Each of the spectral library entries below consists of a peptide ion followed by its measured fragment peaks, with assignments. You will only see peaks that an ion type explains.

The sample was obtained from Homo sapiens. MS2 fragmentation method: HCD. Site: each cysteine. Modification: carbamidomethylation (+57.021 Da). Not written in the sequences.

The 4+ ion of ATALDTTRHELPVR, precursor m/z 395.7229
110.072 3 immonium H
145.098 32 a2
155.082 8 b2-H2O
157.135 26 AL-CO internal
173.094 19 b2
175.120 13 y1
185.130 5 AL internal
186.125 3 y3^2+
226.120 1 b3-H2O
229.120 1 LD internal
243.133 1 EL internal
274.190 2 y2
354.217 3 y3-NH3
370.216 2 y9^3+
370.551 2 y9^3+ 13C
371.243 24 y3
446.253 6 y11^3+
446.588 8 y11^3+ 13C
469.931 6 y12^3+
484.327 14 y4
504.292 7 y8^2+
539.773 2 b10-H2O^2+
546.308 3 y9-NH3^2+
554.820 42 y9^2+
603.327 10 y10-H2O^2+
603.825 11 y10-NH3^2+
612.333 100 y10^2+
668.875 49 y11^2+
704.392 7 y12^2+
704.894 8 y12^2+ 13C
750.431 2 y6
Chance of being right: 99%